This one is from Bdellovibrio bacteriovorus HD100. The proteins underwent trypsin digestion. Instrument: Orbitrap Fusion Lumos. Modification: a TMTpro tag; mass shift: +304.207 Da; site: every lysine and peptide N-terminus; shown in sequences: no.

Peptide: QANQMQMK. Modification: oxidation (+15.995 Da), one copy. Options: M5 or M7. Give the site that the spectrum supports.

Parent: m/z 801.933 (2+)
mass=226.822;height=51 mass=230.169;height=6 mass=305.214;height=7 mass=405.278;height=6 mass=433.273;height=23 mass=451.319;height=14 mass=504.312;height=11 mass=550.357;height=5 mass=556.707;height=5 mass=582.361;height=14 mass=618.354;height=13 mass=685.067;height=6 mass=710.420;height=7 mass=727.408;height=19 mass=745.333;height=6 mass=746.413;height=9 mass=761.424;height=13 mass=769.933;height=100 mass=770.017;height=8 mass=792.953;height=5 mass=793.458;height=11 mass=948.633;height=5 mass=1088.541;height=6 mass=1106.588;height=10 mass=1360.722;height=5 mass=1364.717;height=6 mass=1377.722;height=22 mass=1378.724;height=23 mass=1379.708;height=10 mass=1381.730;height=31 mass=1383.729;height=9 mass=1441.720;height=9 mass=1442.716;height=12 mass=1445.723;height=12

Modification site M5, peptide QANQM(ox)QMK. ion(s): y2 at 582.361 and y3 at 710.420 | fits: M5 | does not fit: M7.

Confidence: very high, 99%
Assigned peaks: 451.319 y1, 582.361 y2, 710.420 y3, 433.273 b1, 504.312 b2, 618.354 b3, 746.413 b4, 793.458 y4-64, 405.278 a1, 769.933 precursor-64(2+), 305.214 intact tag